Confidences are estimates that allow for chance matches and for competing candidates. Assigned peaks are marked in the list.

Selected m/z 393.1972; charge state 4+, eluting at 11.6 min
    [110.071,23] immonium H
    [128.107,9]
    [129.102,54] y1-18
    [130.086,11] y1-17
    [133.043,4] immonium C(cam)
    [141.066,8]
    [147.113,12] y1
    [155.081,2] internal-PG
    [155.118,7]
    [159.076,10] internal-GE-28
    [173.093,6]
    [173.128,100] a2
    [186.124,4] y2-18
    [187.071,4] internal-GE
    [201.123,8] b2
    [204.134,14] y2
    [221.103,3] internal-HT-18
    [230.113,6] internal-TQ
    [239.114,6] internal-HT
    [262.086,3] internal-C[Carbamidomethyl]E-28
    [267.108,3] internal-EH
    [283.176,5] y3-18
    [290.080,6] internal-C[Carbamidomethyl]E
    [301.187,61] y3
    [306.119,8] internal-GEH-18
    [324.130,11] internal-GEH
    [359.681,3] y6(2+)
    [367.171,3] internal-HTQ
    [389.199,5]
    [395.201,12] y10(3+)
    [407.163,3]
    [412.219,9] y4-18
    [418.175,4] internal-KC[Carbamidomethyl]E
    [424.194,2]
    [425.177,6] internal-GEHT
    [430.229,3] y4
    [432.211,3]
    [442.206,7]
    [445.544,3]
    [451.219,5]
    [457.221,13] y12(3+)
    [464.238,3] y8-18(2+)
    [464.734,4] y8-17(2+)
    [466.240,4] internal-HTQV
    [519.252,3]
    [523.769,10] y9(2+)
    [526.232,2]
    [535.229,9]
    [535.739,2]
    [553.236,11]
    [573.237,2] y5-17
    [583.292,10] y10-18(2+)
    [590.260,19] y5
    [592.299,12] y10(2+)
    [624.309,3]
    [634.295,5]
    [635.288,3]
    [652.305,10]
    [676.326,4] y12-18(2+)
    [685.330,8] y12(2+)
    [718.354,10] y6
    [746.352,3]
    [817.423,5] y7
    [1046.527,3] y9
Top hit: TVGEHTQVKC[Carbamidomethyl]EPGK
Chance of being right: 99%
Formula: C65H108N20O23S | Precursor mass error: -1.3 ppm | Explained intensity: 82% | Precursor neutral mass: 1568.760 Da | Residues the ladder does not order: T1-V2, G3-E4, T6-Q7

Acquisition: Recorded for this sample: run type: standard. Ions fragmented via HCD. Source: synthetic peptides.